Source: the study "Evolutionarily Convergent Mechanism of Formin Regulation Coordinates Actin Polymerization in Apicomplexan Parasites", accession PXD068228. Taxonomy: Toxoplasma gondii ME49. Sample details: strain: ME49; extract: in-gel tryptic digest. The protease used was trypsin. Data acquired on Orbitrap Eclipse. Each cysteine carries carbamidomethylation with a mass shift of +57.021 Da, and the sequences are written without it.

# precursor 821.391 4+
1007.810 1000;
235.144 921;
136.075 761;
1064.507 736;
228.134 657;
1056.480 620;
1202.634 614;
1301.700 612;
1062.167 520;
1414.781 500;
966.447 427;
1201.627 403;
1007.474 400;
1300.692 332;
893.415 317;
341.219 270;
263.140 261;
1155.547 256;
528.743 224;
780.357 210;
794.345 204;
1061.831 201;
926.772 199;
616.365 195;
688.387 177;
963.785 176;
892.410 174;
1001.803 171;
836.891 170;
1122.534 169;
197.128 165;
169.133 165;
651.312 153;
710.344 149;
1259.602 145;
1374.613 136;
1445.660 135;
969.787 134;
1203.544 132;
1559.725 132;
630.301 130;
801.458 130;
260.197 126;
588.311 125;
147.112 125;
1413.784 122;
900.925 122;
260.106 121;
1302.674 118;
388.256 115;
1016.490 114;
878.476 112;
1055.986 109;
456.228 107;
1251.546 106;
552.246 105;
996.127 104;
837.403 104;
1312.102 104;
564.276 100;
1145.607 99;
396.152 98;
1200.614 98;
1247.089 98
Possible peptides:
* VYNQGVEHEVPVMQINADHEDFDVEQIK - high
Modified residues: none | Monoisotopic mass: 3281.5299 Da | Taxon: Toxoplasma gondii | Neutral mass: 3281.535 Da | Order not fixed by the main ion series: N3-Q4, G5-E7, H8-E9, P11-V12, E20-D23, V24-E25
Labelled peaks:
- 136.08: immonium Y
- 147.11: y1
- 169.13: int. VP-CO
- 197.13: int. VP
- 228.13: int. IN
- 235.14: a2
- 260.11: int. MQ
- 260.20: y2
- 263.14: b2
- 388.26: y3
- 396.15: int. EHE
- 456.23: int. PVMQ
- 528.74: b9++
- 616.37: y5
- 630.30: y10++
- 780.36: y13++
- 836.89: y14++
- 892.41: y15-NH3++
- 900.93: y15++
- 926.77: y24+++
- 966.45: y16++
- 1007.47: y26+++
- 1007.81: y26+++ iso1
- 1055.99: y18-NH3++
- 1056.48: b9
- 1061.83: y27+++
- 1062.17: y27+++ iso1
- 1064.51: y18++
- 1122.53: y9
- 1155.55: b10
- 1247.09: y21++
- 1259.60: y10
- 1374.61: y11
- 1445.66: y12